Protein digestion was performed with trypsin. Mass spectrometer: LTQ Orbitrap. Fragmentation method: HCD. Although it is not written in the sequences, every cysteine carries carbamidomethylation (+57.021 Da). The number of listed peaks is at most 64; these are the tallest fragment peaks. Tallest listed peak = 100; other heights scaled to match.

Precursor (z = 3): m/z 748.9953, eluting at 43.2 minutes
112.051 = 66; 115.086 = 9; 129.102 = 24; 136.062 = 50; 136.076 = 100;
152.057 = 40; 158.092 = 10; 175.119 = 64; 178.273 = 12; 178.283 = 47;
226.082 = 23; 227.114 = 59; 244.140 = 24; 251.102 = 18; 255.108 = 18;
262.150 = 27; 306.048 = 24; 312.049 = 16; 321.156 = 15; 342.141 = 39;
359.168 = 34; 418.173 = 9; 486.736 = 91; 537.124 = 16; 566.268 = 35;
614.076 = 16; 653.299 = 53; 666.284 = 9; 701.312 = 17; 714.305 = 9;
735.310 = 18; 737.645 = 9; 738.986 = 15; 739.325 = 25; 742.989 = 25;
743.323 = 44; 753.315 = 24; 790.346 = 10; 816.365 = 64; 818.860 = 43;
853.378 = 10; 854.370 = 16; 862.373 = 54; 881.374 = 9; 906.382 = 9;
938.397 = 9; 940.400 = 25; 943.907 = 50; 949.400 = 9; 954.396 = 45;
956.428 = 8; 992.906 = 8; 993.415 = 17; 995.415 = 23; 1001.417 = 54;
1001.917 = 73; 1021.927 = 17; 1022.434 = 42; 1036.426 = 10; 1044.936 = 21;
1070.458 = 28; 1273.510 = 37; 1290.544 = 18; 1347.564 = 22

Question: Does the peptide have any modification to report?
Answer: Nope.

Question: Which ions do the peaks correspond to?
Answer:
mz,ion
136.08,immonium Y
158.09,y1-NH3
175.12,y1
227.11,b2-NH3
244.14,b2
251.10,internal YS
321.16,y2-NH3
342.14,b3-NH3
359.17,b3
486.74,y8(2+)
566.27,y5
653.30,y6
666.28,b6
735.31,b7-H2O
742.99,precursor-H2O(3+)
743.32,precursor-NH3(3+)
753.32,b7
790.35,y14(2+)
816.37,y7
818.86,y15(2+)
853.38,a8
862.37,y16(2+)
881.37,b8
938.40,b9
943.91,y17(2+)
954.40,b18(2+)
992.91,y18-NH3(2+)
993.42,y18-NH3(2+) 13C
995.42,b10
1001.42,y18(2+)
1001.92,y18(2+) 13C
1070.46,y9-NH3
1273.51,b12
1290.54,y11-NH3
1347.56,y12-NH3

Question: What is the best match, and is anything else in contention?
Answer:
- SRDYSGSQGGYDRYSGGNYR 99%

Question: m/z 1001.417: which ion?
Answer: m/z: 1001.417 | Ion: y18(2+) | Description: the last 18 residues (DYSGSQGGYDRYSGGNYR), charge 2+

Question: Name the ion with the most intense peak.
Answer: The ion observed at m/z 136.076 is immonium Y. It represents the immonium ion of tyrosine.